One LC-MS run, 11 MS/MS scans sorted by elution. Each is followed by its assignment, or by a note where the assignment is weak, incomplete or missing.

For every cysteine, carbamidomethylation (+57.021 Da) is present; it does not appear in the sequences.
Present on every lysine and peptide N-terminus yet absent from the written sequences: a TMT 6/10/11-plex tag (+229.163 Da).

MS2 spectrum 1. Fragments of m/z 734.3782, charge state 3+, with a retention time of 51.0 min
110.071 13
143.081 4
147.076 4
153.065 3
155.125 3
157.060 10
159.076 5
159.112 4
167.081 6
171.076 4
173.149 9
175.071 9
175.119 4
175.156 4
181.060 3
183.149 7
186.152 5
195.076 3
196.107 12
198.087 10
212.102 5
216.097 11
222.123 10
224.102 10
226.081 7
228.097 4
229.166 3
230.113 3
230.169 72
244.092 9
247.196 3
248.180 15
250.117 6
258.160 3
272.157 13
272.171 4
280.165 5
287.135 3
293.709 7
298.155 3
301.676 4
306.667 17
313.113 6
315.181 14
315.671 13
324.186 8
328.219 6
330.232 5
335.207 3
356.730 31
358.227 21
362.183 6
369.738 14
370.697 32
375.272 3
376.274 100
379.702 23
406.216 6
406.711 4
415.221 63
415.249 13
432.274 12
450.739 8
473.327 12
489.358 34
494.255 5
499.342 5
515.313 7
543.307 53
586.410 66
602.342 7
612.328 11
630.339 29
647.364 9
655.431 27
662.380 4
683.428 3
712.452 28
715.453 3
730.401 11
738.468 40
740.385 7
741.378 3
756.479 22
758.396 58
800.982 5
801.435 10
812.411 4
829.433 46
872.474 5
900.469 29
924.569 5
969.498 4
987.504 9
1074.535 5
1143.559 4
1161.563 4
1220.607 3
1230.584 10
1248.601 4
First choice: QGQSQAASSSSVTS(ph)PIK, 98%
Explained intensity: 57%; Source protein: Cyclin-T2 (CCNT2, O60583); Taxon: Homo sapiens
Matched peaks: internal AA = 143.081, internal SS-CO = 147.076, internal SS-H2O = 157.060, internal AS = 159.076, internal SS = 175.071, internal QS-H2O = 198.087, internal AAS-H2O = 212.102, internal QS = 216.097, internal AAS = 230.113, intact tag = 230.169, internal SQA = 287.135, y3²⁺ = 293.709, y4-H3PO4²⁺ = 328.219, a1 = 330.232, b1 = 358.227, y1 = 376.274, b2 = 415.249, y2 = 489.358, a3 = 515.313, b3 = 543.307, y3 = 586.410, y10-H3PO4²⁺ = 602.342, b4-H2O = 612.328, b4 = 630.339, y4-H3PO4 = 655.431, a5 = 730.401, b5-H2O = 740.385, y5-H3PO4 = 756.479, b5 = 758.396, a6 = 801.435, b6-NH3 = 812.411, b6 = 829.433, a7 = 872.474, b7 = 900.469, b8-H2O = 969.498, b8 = 987.504, b9 = 1074.535, b10-H2O = 1143.559, b10 = 1161.563, a11 = 1220.607, b11-H2O = 1230.584, b11 = 1248.601

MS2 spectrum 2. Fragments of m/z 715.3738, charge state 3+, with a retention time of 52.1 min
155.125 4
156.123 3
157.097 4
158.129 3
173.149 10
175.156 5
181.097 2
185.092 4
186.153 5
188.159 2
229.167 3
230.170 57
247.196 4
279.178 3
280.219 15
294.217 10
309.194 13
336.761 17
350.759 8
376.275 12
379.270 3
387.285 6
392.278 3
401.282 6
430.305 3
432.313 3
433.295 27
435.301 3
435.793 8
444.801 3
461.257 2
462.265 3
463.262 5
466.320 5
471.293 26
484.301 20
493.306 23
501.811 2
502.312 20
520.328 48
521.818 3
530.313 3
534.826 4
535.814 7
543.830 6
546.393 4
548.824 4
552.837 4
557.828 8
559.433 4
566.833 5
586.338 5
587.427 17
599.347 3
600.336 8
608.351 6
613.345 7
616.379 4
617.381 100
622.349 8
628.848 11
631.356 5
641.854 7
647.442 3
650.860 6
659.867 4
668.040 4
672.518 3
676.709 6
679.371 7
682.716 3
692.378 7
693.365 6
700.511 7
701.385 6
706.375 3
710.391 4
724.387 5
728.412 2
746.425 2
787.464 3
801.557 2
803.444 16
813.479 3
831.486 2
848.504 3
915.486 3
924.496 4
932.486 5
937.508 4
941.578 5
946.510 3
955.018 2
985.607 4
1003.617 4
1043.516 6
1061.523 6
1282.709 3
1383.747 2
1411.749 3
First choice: KLTS(ph)DEEGEPSGK, 95%
Explained intensity: 56%; Source protein: RNA polymerase-associated protein LEO1 (LEO1, Q8WVC0); Taxon: Homo sapiens
Matched peaks: internal PS-CO = 157.097, internal PS = 185.092, intact tag = 230.170, b1²⁺ = 294.217, y4²⁺ = 309.194, b2²⁺ = 350.759, y1 = 376.275, b3-H2O²⁺ = 392.278, b3²⁺ = 401.282, y2 = 433.295, b4-H3PO4²⁺ = 435.793, b5-H3PO4²⁺ = 493.306, y3-H2O = 502.312, y3 = 520.328, b6-H3PO4²⁺ = 557.828, a1 = 559.433, b1 = 587.427, y4 = 617.381, b7-H3PO4²⁺ = 622.349, b8-H3PO4²⁺ = 650.860, a2 = 672.518, precursor-H3PO4³⁺ = 682.716, b2 = 700.511, y5-H2O = 728.412, y5 = 746.425, b3 = 801.557, y6 = 803.444, y7 = 932.486, b5-H3PO4 = 985.607, y8-H2O = 1043.516, y8 = 1061.523

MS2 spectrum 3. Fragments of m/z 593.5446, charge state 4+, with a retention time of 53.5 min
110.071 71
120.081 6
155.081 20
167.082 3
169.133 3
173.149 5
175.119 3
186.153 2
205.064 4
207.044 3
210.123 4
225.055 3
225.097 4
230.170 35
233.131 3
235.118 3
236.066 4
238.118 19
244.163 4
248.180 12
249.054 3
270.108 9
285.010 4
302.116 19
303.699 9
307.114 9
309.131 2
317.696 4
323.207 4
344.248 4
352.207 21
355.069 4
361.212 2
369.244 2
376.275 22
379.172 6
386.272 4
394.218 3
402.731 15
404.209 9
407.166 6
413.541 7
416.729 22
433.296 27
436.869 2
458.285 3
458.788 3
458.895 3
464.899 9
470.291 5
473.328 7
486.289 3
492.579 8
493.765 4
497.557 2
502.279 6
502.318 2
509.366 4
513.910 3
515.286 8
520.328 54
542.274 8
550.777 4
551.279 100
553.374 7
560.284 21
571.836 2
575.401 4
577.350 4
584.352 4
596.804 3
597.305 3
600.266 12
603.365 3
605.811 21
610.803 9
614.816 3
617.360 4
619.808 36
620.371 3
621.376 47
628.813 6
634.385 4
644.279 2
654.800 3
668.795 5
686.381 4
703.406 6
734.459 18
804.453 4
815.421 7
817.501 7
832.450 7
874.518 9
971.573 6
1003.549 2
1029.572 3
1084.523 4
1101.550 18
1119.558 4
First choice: RTFS(ph)EPGDHPGM(ox)LTSGK, 99%
Explained intensity: 64%; Source protein: Uridine-cytidine kinase 1 (UCK1, Q9HA47); Taxon: Homo sapiens
Matched peaks: imm. H = 110.071, imm. F = 120.081, internal PG = 155.081, internal GM(ox) = 205.064, intact tag = 230.170, internal HP = 235.118, b2²⁺ = 244.163, internal PGD = 270.108, internal PGM(ox) = 302.116, b3²⁺ = 317.696, b4-H3PO4²⁺ = 352.207, y1 = 376.275, b1 = 386.272, internal PGDH = 407.166, b5-H3PO4²⁺ = 416.729, y2 = 433.296, b2-NH3 = 470.291, b7-H3PO4²⁺ = 493.765, b11³⁺ = 497.557, y3-H2O = 502.318, y3 = 520.328, b8-H3PO4²⁺ = 551.279, b8²⁺ = 600.266, y4-H2O = 603.365, b3-NH3 = 617.360, b9-H3PO4²⁺ = 619.808, y4 = 621.376, b3 = 634.385, b9²⁺ = 668.795, b4-H3PO4 = 703.406, y5 = 734.459, y6-CH4SO = 817.501, b5-H3PO4 = 832.450, y7-CH4SO = 874.518, y8-CH4SO = 971.573, b8-H3PO4 = 1101.550

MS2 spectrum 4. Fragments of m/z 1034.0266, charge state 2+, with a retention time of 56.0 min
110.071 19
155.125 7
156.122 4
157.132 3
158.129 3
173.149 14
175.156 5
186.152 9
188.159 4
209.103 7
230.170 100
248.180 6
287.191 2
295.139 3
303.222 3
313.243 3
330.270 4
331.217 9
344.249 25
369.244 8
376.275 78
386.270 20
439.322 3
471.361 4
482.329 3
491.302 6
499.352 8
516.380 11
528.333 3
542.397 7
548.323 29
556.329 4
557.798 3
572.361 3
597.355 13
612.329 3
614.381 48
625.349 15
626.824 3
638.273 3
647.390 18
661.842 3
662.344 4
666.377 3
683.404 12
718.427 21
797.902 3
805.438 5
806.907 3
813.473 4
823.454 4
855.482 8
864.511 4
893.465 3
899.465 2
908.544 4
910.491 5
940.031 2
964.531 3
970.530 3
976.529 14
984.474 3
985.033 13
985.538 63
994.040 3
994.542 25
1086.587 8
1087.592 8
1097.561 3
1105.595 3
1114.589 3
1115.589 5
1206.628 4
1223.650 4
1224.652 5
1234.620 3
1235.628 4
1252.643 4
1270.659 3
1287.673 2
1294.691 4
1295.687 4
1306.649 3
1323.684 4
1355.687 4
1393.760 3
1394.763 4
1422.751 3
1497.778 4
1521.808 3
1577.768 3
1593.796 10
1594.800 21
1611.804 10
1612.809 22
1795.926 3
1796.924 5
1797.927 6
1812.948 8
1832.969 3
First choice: RLDS(ph)SACLHAVGDK, 55%; alternatively RLDSS(ph)ACLHAVGDK, 45%
Same sequence; the site is what is uncertain.
Source protein: Glutamine--fructose-6-phosphate aminotransferase [isomerizing] 2 (GFPT2, O94808); Taxon: Homo sapiens
Matched peaks (first sequence): imm. H = 110.071, intact tag = 230.170, y1 = 376.275, b1 = 386.270, a2 = 471.361, b2-NH3 = 482.329, y2 = 491.302, b2 = 499.352, y3 = 548.323, b8-H3PO4²⁺ = 557.798, b3-NH3 = 597.355, b3 = 614.381, y4 = 647.390, b10-H3PO4²⁺ = 661.842, b10-H3PO4²⁺ M+1 = 662.344, b4-H3PO4 = 683.404, y5 = 718.427, y6 = 855.482, precursor-H3PO4²⁺ = 985.033, b8-H3PO4 = 1114.589, b8-H3PO4 M+1 = 1115.589, y11-H3PO4 = 1355.687, b13-H3PO4 = 1593.796

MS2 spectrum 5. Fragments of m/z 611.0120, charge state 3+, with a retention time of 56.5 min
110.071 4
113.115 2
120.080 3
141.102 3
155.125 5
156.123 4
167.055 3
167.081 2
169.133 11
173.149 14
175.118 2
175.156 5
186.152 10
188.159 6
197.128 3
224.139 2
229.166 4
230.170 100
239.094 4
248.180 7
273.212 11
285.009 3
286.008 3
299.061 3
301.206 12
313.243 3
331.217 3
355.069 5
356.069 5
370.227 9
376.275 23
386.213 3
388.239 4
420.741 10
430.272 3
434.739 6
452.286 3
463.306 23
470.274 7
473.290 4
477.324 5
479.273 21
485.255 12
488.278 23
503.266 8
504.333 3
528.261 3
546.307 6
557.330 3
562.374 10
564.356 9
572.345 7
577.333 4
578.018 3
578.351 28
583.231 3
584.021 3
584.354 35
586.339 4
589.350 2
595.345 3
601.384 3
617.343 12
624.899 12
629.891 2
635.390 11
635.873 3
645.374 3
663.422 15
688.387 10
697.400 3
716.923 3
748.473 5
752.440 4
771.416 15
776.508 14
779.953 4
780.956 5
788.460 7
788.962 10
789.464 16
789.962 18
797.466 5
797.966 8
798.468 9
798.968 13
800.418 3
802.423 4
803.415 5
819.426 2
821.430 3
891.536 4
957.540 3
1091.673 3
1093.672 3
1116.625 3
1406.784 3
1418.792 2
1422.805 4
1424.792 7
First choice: AS(ph)DKDITVSK, 99%
Explained intensity: 39%; Source protein: Nuclear pore complex protein Nup153 (NUP153, P49790); Taxon: Homo sapiens
Matched peaks: intact tag = 230.170, a1 = 273.212, b1 = 301.206, b2-H3PO4 = 370.227, y1 = 376.275, y2 = 463.306, b5-H3PO4²⁺ = 479.273, b3-H3PO4 = 485.255, b5²⁺ = 528.261, y3 = 562.374, precursor-H3PO4³⁺ = 578.351, b3 = 583.231, b7-H3PO4²⁺ = 586.339, y7²⁺ = 624.899, b8-H3PO4²⁺ = 635.873, y4 = 663.422, y9-H3PO4²⁺ = 716.923, y5 = 776.508, y6 = 891.536, b5-H3PO4 = 957.540

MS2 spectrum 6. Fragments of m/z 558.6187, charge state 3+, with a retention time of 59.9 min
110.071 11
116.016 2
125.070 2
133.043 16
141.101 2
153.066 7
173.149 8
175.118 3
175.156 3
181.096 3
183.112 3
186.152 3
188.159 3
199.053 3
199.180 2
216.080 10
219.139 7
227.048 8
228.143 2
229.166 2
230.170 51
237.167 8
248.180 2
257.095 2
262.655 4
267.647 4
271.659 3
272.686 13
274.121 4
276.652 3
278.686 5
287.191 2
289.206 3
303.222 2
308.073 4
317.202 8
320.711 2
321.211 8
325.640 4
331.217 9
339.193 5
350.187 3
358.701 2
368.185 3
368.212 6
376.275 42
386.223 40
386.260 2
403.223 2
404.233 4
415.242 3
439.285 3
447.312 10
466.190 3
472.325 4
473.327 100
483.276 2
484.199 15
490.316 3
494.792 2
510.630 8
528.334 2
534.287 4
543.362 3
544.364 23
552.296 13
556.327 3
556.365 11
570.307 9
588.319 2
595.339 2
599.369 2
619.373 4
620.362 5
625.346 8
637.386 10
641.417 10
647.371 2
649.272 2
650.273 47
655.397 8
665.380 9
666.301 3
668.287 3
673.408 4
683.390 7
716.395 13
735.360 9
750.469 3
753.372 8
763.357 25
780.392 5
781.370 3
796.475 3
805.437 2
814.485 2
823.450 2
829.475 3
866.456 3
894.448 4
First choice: SS(ph)PSIICM(ox)PK, 99%
Explained intensity: 57%; Source protein: CCR4-NOT transcription complex subunit 2 (CNOT2, Q9NZN8); Taxon: Homo sapiens
Matched peaks: imm. C(cam) = 133.043, intact tag = 230.170, y2²⁺ = 237.167, internal IC = 274.121, a1 = 289.206, internal CM(ox) = 308.073, b1 = 317.202, y1 = 376.275, b2-H3PO4 = 386.223, b2-H2O = 466.190, y2 = 473.327, b3-H3PO4 = 483.276, b2 = 484.199, y3-CH4SO = 556.365, b4-H3PO4 = 570.307, y3 = 620.362, b4-H2O = 650.273, b4 = 668.287, b5-H3PO4 = 683.390, y4-CH4SO = 716.395, a5 = 753.372, b5-H2O = 763.357, y4 = 780.392, b5 = 781.370, b6-H3PO4 = 796.475, y5-CH4SO = 829.475, a6 = 866.456, b6 = 894.448

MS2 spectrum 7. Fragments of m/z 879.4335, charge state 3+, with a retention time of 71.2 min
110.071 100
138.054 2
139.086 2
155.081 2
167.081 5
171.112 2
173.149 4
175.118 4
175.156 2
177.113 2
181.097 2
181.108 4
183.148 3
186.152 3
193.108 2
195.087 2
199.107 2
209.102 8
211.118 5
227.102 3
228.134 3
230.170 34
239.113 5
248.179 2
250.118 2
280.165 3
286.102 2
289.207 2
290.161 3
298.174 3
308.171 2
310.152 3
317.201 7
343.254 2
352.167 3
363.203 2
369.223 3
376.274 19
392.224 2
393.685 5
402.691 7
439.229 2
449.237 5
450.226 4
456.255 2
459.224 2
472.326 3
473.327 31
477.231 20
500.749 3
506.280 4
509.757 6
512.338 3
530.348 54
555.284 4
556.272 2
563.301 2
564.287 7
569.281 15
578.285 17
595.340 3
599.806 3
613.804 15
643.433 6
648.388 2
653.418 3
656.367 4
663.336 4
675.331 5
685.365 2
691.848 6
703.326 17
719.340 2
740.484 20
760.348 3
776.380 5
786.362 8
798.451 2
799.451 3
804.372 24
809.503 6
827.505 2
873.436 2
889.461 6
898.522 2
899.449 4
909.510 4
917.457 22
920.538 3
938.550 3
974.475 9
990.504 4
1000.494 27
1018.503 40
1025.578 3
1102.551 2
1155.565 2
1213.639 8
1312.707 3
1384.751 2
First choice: SCPETLTHAVGMSES(ph)PIGPK, 85%; alternatively SCPETLTHAVGMS(ph)ESPIGPK, 10%
Same sequence; the site is what is uncertain.
Explained intensity: 80%; Source protein: Tensin-3 (TNS3, Q68CZ2); Taxon: Homo sapiens
Matched peaks (first sequence): imm. H = 110.071, internal GP = 155.081, internal AV = 171.112, internal HA-CO = 181.108, internal PE-CO = 199.107, internal HA = 209.102, internal TH-CO = 211.118, internal PE = 227.102, internal AVG = 228.134, intact tag = 230.170, internal TH = 239.113, a1 = 289.207, internal HAV = 308.171, internal THA = 310.152, b1 = 317.201, y1 = 376.274, a2 = 449.237, b2-H2O = 459.224, y2 = 473.327, b2 = 477.231, y7-H2O²⁺ = 509.757, y3-H2O = 512.338, y3 = 530.348, b3-H2O = 556.272, b8-H2O²⁺ = 569.281, b8²⁺ = 578.285, b9²⁺ = 613.804, y4 = 643.433, b10²⁺ = 663.336, a4 = 675.331, b11²⁺ = 691.848, b4 = 703.326, y5 = 740.484, a5 = 776.380, b5-H2O = 786.362, b5 = 804.372, y6-H3PO4 = 809.503, precursor-H2O³⁺ = 873.436, a6 = 889.461, b6-H2O = 899.449, b6 = 917.457, y7-H3PO4 = 938.550, a7 = 990.504, b7-H2O = 1000.494, b7 = 1018.503, y8-H3PO4 = 1025.578, b8 = 1155.565, y10-H3PO4 = 1213.639, y11-H3PO4 = 1312.707

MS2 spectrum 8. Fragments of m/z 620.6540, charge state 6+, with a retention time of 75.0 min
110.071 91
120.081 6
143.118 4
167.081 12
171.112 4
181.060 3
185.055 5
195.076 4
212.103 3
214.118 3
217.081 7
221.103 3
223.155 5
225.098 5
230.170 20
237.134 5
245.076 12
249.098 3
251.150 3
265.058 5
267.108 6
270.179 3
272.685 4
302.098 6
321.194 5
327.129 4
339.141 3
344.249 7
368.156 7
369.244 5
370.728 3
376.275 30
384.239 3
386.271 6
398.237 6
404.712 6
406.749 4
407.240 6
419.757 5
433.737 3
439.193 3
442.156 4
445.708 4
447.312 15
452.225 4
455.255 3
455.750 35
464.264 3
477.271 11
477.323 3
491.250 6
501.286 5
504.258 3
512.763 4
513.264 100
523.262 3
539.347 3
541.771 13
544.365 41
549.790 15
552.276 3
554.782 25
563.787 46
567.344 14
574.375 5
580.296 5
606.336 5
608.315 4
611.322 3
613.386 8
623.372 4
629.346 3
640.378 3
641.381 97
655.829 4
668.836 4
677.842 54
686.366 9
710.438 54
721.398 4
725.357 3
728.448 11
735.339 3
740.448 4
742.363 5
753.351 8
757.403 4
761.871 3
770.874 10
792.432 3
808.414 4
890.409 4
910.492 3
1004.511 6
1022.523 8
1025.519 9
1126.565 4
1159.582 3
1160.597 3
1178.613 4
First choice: RPTPNDDTLDEGVGLVHSNIATEHIPS(ph)PAK, 90%
Explained intensity: 67%; Source protein: Hydroxymethylglutaryl-CoA synthase, cytoplasmic (HMGCS1, Q01581); Taxon: Homo sapiens
Matched peaks: imm. H = 110.071, internal GL-CO = 143.118, internal GL = 171.112, internal PN = 212.103, internal GVG = 214.118, internal DT = 217.081, internal HI-CO = 223.155, internal HS = 225.098, intact tag = 230.170, internal VH = 237.134, internal DE = 245.076, internal EH-H2O = 249.098, internal HI = 251.150, internal PS(ph) = 265.058, internal EH = 267.108, internal VGL = 270.179, y3²⁺ = 272.685, internal DEG = 302.098, internal PND = 327.129, internal HSN = 339.141, internal TEH = 368.156, y1 = 376.275, b1 = 386.271, b5²⁺ = 398.237, y5²⁺ = 404.712, internal GLVH = 407.240, internal ATEH = 439.193, internal PNDD = 442.156, y2 = 447.312, internal HSNI = 452.225, b6²⁺ = 455.750, b7-H2O²⁺ = 504.258, b7²⁺ = 513.264, y3 = 544.365, b8-H2O²⁺ = 554.782, b8²⁺ = 563.787, b3-NH3 = 567.344, b9-H2O²⁺ = 611.322, y4-H3PO4 = 613.386, b10-H2O²⁺ = 668.836, b10²⁺ = 677.842, y5-H3PO4 = 710.438, b11²⁺ = 742.363, b12-H2O²⁺ = 761.871, b12²⁺ = 770.874, y5 = 808.414, b6 = 910.492, b7 = 1025.519, b8 = 1126.565

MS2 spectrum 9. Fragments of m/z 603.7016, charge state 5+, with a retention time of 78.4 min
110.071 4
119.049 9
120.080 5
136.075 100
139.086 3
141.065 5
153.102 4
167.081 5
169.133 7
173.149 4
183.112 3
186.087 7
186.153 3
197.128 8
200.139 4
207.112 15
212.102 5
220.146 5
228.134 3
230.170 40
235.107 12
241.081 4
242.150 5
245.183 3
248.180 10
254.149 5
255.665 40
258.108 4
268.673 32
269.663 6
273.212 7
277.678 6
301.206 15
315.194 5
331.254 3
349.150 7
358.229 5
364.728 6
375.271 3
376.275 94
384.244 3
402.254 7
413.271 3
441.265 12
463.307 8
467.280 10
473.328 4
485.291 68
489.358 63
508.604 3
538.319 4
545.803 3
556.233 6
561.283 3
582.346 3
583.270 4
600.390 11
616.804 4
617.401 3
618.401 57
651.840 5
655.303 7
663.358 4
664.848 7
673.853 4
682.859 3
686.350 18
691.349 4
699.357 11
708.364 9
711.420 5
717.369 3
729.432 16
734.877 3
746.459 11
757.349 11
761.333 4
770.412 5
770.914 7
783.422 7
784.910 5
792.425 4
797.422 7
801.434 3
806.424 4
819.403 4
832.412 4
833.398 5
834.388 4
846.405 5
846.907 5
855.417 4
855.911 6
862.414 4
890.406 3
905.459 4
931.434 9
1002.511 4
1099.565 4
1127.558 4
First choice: ATT(ph)PPNQGRPDS(ph)PVYANLQELK, 90%; alternatively ATT(ph)PPNQGRPDSPVY(ph)ANLQELK, 5%
Same sequence; the site is what is uncertain.
Explained intensity: 60%; Source protein: Rho GTPase-activating protein 12 (ARHGAP12, Q8IWW6); Taxon: Homo sapiens
Matched peaks (first sequence): imm. Y = 136.075, internal PV-CO = 169.133, internal QG = 186.087, internal PV = 197.128, internal NL-CO = 200.139, internal YA-CO = 207.112, internal PN = 212.102, internal NL = 228.134, intact tag = 230.170, internal YA = 235.107, internal LQ = 242.150, y2²⁺ = 245.183, internal QE = 258.108, a1 = 273.212, b1 = 301.206, internal YAN = 349.150, y4-H2O²⁺ = 364.728, y1 = 376.275, b2-H2O = 384.244, b2 = 402.254, b3-H3PO4 = 485.291, y2 = 489.358, b4-H3PO4 = 582.346, b3 = 583.270, y3-H2O = 600.390, b9²⁺ = 616.804, y3 = 618.401, b11-H3PO4²⁺ = 673.853, y4-NH3 = 729.432, y4 = 746.459, b12-H3PO4²⁺ = 757.349, b14-H3PO4²⁺ = 855.417, b14-H3PO4²⁺ M+1 = 855.911

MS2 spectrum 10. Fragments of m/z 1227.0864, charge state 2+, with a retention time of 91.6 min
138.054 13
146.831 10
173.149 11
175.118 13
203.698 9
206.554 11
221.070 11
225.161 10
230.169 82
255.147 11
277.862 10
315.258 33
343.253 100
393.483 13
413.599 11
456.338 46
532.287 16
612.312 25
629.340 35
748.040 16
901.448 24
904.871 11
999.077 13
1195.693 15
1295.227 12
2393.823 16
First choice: LLPS(ph)VWSESEDGAGSPPPYR, 40%; alternatively LLPSVWS(ph)ESEDGAGSPPPYR, 25%; alternatively LLPSVWSES(ph)EDGAGSPPPYR, 20%
Same sequence; the site is what is uncertain.
Source protein: Methyl-CpG-binding domain protein 1 (MBD1, Q9UIS9); Taxon: Homo sapiens
Matched peaks (first sequence): y1 = 175.118, intact tag = 230.169, a1 = 315.258, b1 = 343.253, b2 = 456.338, y4 = 532.287, y5-NH3 = 612.312, y5 = 629.340, y9 = 901.448

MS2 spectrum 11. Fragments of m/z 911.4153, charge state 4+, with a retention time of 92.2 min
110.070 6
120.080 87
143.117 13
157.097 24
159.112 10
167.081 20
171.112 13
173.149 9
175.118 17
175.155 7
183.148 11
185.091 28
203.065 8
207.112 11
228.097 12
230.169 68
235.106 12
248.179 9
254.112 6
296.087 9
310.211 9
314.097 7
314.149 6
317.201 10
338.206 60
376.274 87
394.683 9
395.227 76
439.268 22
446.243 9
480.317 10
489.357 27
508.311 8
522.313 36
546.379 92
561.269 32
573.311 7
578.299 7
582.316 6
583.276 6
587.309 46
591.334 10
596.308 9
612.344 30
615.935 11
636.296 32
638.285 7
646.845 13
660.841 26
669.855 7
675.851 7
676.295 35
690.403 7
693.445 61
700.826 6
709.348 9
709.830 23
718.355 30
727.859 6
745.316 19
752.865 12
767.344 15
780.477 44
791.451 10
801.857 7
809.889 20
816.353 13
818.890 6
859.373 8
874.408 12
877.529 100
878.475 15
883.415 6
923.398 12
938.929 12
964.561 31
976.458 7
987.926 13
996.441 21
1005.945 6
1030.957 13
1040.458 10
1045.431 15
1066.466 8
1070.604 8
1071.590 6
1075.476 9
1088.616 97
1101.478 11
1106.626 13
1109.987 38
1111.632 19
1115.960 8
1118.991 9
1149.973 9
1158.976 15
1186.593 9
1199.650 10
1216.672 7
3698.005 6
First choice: SEDDS(ph)AKFDS(ph)NEEDSASVFSPSFGLK, 90%; alternatively SEDDS(ph)AKFDSNEEDS(ph)ASVFSPSFGLK, 5%
Same sequence; the site is what is uncertain.
Explained intensity: 56%; Source protein: DNA topoisomerase 2-beta (TOP2B, Q02880); Taxon: Homo sapiens
Matched peaks (first sequence): imm. F = 120.080, internal GL-CO = 143.117, internal SP-CO = 157.097, internal SP-H2O = 167.081, internal GL = 171.112, internal SP = 185.091, internal DS = 203.065, internal FS-CO = 207.112, intact tag = 230.169, internal FS = 235.106, b1 = 317.201, y1 = 376.274, y6²⁺ = 439.268, b2 = 446.243, y2 = 489.357, y3 = 546.379, b3 = 561.269, b7-H3PO4²⁺ = 587.309, b7²⁺ = 636.296, b8-H3PO4²⁺ = 660.841, b4 = 676.295, y4 = 693.445, b8-H2O²⁺ = 700.826, b8²⁺ = 709.830, b9-H3PO4²⁺ = 718.355, b5-H3PO4 = 745.316, b9²⁺ = 767.344, y5 = 780.477, b10-H3PO4²⁺ = 801.857, b6-H3PO4 = 816.353, y6 = 877.529, b12-H3PO4²⁺ = 923.398, y7 = 964.561, b14-H3PO4²⁺ = 1045.431, y24³⁺ = 1066.466, y8 = 1111.632

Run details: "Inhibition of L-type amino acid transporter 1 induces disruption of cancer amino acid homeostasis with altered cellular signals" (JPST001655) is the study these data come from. The sample was sourced from Homo sapiens. Phosphoproteomics of three human biliary tract cancer cell lines treated briefly with the LAT1 inhibitor JPH203 versus untreated controls. Cells were treated for 15 or 30 minutes to find immediate phosphorylation signaling changes. Sample conditions: material: biliary tract cancer cells; strain: KKU-100; time: 15 min; extract: Fe(III)-IMAC phosphopeptide enrichment. The enzyme used for digestion was trypsin. Instrument | Q Exactive.